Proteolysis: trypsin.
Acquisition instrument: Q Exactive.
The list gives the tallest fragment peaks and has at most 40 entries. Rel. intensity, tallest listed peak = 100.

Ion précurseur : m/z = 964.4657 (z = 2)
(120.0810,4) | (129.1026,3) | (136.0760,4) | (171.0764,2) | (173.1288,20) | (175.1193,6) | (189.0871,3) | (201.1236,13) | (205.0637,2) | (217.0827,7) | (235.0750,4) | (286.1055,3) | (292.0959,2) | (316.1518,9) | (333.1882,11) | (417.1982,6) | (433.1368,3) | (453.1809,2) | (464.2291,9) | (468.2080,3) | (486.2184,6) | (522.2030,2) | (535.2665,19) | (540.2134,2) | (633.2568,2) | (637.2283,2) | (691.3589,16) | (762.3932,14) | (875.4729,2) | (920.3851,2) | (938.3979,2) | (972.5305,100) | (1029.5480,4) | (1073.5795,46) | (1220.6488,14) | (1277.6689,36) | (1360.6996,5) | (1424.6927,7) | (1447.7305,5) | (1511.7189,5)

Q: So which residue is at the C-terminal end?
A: Arginine, i.e. R.

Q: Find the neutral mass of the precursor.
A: M = (m/z − 1.00728) × 2 = 1926.917 Da.

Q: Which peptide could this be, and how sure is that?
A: SIDTSM(ox)GFTPLAGVAMGTR
Confidence: very high, 99%

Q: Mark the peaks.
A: y1 = 175.1193; y3 = 333.1882; y4 = 464.2291; y5 = 535.2665; y7 = 691.3589; y8 = 762.3932; y9 = 875.4729; y10 = 972.5305; y11 = 1073.5795; y12 = 1220.6488; y13 = 1277.6689; y14 = 1424.6927; b2 = 201.1236; b3 = 316.1518; b4 = 417.1982; y14-CH4SO = 1360.6996; y15-CH4SO = 1447.7305; b5-H2O = 486.2184; b6-H2O = 633.2568; b9-H2O = 938.3979; a2 = 173.1288; int TS-H2O = 171.0764; int TS = 189.0871; int M(ox)G = 205.0637; int DT = 217.0827; int SM(ox) = 235.0750; int SM(ox)G = 292.0959; int M(ox)GFT = 453.1809; immonium F = 120.0810